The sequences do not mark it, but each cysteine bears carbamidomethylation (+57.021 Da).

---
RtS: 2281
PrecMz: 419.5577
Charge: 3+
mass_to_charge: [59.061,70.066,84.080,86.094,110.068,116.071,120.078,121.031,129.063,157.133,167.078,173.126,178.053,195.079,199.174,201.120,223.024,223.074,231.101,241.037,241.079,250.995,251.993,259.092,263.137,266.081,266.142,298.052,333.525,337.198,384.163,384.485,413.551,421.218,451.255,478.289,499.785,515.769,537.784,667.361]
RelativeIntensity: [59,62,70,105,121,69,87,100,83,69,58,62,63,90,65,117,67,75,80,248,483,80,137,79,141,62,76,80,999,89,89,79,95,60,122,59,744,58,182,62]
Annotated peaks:
70.066,immonium P
84.080,immonium K-NH3
86.094,immonium L/I
231.101,a2
241.079,b2-H2O
259.092,b2
333.525,y9^3
337.198,y6^2
413.551,prec-H2O^3
451.255,y8^2
499.785,y9^2
Candidate: EEPDLDAALKR (confidence 80%)

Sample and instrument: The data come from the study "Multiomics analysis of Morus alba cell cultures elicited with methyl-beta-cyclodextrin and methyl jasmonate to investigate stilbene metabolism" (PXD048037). Organism(s): Morus alba. Conditions of this sample: material: suspension culture cells; extract: total protein, phenol extraction, tryptic digest. The digest was prepared with trypsin. Which instrument and fragmentation? 6550 iFunnel Q-TOF LC/MS and CID.